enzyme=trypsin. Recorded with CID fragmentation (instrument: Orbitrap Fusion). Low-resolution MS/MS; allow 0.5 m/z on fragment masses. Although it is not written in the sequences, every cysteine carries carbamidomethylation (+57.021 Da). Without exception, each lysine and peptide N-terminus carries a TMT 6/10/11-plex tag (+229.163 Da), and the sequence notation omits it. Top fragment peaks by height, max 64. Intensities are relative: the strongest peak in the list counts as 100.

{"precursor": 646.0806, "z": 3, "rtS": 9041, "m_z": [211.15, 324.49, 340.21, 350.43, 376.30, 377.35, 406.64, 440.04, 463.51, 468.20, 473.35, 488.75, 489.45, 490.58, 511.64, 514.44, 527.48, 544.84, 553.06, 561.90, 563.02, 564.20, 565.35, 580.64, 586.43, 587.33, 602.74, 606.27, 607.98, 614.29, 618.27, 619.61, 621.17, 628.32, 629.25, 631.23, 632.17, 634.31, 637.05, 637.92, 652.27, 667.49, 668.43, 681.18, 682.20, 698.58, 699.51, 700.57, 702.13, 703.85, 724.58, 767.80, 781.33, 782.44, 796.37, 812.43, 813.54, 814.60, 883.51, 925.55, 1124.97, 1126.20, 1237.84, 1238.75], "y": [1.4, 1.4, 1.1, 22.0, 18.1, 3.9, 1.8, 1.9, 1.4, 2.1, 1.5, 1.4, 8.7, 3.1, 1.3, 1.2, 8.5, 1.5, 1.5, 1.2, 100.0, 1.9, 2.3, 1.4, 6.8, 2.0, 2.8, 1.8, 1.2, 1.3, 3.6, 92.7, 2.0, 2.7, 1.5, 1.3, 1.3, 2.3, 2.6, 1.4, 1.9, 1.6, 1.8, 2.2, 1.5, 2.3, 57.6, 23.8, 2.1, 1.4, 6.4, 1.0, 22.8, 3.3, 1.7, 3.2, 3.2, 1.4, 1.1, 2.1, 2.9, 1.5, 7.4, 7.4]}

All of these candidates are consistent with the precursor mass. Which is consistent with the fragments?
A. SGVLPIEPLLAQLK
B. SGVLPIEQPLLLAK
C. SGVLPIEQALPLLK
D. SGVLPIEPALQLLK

C
How many b and y ions match? 7 for A, 7 for B, 15 for C and 8 for D.

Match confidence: confident
Explained peaks: 376.30 [y1] | 489.45 [y2] | 699.51 [y4] | 350.43 [y4(2+)] | 586.43 [b4] | 925.55 [b7] | 527.48 [b8(2+)] | 563.02 [b9(2+)] | 1237.84 [b10] | 619.61 [b10(2+)] | 724.58 [b12(2+)] | 781.33 [b13(2+)] | 377.35 [y1+i] | 490.58 [y2+i] | 587.33 [b4+i] | 700.57 [y4+i]